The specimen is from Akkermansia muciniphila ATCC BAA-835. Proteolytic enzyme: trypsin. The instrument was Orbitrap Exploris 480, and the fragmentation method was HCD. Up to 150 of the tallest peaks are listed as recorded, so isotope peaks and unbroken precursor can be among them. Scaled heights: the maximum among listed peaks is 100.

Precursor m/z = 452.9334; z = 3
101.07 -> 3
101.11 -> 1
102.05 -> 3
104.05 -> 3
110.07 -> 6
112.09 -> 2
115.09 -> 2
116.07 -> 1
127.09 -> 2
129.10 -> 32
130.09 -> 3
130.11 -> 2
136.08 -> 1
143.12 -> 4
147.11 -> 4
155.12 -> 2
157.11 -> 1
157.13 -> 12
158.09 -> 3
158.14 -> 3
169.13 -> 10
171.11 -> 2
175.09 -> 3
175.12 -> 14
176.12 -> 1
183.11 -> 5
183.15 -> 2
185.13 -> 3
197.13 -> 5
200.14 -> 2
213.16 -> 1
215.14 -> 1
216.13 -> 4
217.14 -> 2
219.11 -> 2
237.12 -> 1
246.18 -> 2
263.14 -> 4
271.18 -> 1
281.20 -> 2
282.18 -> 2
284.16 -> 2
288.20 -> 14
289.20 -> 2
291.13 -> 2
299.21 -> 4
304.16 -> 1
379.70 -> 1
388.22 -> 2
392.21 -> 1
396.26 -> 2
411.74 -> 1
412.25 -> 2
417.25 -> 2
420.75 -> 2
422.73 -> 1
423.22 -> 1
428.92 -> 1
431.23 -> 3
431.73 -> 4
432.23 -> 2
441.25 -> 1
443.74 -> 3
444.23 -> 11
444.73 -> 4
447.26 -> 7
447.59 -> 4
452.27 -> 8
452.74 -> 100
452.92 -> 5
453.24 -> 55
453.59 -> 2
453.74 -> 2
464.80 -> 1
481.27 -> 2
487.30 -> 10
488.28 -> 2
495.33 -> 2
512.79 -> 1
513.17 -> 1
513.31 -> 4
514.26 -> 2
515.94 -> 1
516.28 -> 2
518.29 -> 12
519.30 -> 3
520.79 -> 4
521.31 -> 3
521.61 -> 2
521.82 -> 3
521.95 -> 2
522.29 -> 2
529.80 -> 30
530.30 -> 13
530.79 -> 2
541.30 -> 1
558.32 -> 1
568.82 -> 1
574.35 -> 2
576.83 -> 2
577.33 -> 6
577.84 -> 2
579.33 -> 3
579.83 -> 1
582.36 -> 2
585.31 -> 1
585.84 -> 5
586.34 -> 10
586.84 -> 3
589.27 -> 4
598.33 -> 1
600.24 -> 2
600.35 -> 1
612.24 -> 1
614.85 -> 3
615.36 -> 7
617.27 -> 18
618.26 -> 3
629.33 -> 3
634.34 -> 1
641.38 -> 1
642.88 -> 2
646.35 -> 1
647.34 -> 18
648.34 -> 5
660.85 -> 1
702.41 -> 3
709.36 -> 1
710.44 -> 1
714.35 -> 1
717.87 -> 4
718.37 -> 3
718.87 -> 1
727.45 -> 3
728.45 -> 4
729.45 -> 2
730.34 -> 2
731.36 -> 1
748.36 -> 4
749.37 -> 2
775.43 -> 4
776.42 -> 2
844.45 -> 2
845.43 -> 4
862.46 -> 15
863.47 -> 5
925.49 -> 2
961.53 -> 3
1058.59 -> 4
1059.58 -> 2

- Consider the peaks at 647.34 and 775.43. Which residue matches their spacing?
  The difference is 128.09, which corresponds to lysine (K), residue mass 128.09.

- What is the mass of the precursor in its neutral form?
  Evaluating 3 × (m/z − 1.00728) gives 1355.778 Da.

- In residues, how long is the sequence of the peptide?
  12 amino acid residues.

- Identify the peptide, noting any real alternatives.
  * KAVPVSKETIER	99%

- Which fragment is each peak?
  a1 101.11
E immonium 102.05
R-NH3 immonium 112.09
y1-H2O 157.11
y1-NH3 158.09
y1 175.12
y1+i 176.12
b2-NH3 183.11
b2 200.14
b3-H2O 281.20
b3-NH3 282.18
internal PVS 284.16
b3 299.21
y2 304.16
y6-NH3²⁺ 379.70
y6²⁺ 388.22
b4 396.26
b8-NH3²⁺ 411.74
y3 417.25
y7-H2O²⁺ 422.73
y7-NH3²⁺ 423.22
y7²⁺ 431.73
y7²⁺+i 432.23
prec-NH3³⁺ 447.26
prec-NH3³⁺+i 447.59
y8²⁺ 481.27
b5 495.33
y4 518.29
y4+i 519.30
y9-H2O²⁺ 520.79
y9²⁺ 529.80
y9²⁺+i 530.30
internal PVSKE 541.30
y10²⁺ 579.33
y10²⁺+i 579.83
b6 582.36
y11²⁺ 614.85
y5-H2O 629.33
y5 647.34
y5+i 648.34
b7 710.44
y6 775.43
y6+i 776.42
y7-H2O 844.45
y7-NH3 845.43
y7 862.46
y7+i 863.47
y8 961.53
y9 1058.59
y9+i 1059.58

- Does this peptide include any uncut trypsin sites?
  missed=2; after K1 and K7.

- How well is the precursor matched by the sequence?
  Calculated m/z: 452.9330; error: +0.8 ppm.

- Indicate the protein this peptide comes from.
  Uncharacterized protein (Amuc_0460, B2UNI6), residues 115 to 126.